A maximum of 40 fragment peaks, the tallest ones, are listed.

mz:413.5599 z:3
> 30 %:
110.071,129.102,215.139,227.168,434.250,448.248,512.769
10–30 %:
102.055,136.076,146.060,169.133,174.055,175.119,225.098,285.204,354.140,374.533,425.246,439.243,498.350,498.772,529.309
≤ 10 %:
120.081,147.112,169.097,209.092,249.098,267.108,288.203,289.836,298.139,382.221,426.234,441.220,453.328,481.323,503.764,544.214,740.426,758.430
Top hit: RKPVW(kyn)SHEPV [strong]
Formula: C56H87N17O15; Intensity explained: 46%; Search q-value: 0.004; Protein match: Enoyl-CoA hydratase domain-containing protein 3, mitochondrial (ECHDC3, Q96DC8); Neutral mass: 1237.658 Da; Residues the ladder does not order: R1-K2, P3-V4, W5-S6, P9-V10
What each peak is: 102.055 [immonium E], 110.071 [immonium H], 215.139 [y2], 285.204 [b2], 354.140 [SHE internal], 439.243 [b7-H2O^2], 448.248 [b7^2], 453.328 [a4], 481.323 [b4], 503.764 [b8-H2O^2], 512.769 [b8^2], 544.214 [W(kyn)SHE internal], 740.426 [b6-H2O], 758.430 [b6]

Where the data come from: Species: Homo sapiens. Protease for the digest: trypsin. Instrument used: Q Exactive. Fragmentation used: HCD.